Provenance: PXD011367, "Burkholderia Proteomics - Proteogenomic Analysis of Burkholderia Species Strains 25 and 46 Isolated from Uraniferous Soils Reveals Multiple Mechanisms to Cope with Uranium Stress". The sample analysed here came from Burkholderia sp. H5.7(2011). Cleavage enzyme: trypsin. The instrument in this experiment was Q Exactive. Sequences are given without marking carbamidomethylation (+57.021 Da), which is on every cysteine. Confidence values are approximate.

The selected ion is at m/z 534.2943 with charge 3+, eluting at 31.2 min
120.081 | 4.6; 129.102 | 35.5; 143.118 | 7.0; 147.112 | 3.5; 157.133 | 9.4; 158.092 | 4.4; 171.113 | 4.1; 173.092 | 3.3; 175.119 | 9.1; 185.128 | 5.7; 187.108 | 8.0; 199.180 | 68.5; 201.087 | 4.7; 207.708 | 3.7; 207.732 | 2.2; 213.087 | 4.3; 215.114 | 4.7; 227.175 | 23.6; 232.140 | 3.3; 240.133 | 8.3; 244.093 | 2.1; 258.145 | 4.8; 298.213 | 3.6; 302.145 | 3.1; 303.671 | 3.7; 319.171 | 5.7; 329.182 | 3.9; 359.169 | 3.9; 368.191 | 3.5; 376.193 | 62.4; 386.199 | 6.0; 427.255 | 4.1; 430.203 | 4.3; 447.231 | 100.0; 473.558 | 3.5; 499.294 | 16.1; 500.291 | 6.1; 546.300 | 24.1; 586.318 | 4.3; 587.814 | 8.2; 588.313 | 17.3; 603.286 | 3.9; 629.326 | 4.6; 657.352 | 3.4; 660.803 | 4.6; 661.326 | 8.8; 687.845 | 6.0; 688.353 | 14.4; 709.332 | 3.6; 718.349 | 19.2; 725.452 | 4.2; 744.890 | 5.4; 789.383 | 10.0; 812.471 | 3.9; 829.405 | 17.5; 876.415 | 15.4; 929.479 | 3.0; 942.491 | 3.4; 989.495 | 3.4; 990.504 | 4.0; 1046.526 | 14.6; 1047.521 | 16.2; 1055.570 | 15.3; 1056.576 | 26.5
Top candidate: LLAEKGLSAGDVAGSGR (0.99)
Theoretical neutral mass: 1599.8580 Da | Mass error: +1.9 ppm | Cleavages seen: 15 of 16 | Observed mass: 1599.861 Da | Stretches of unproven order: none
Labelled peaks:
GL-28 internal	143.118
LA-28 internal	157.133
y1-17	158.092
GL internal	171.113
AE-28 internal	173.092
y1	175.119
LA internal	185.128
a2	199.180
AE internal	201.087
y2-17	215.114
b2	227.175
y2	232.140
EK-18 internal	240.133
AGD internal	244.093
EK internal	258.145
b3	298.213
y3-17	302.145
y3	319.171
AEK internal	329.182
y4-17	359.169
y4	376.193
b4	427.255
y5-17	430.203
y5	447.231
y6	546.300
y13^2+	587.814
y7	661.326
y15^2+	687.845
y8	718.349
b7	725.452
y9	789.383
y10	876.415
y11	989.495
y11 M+1	990.504
y12	1046.526
y12 M+1	1047.521
b11	1055.570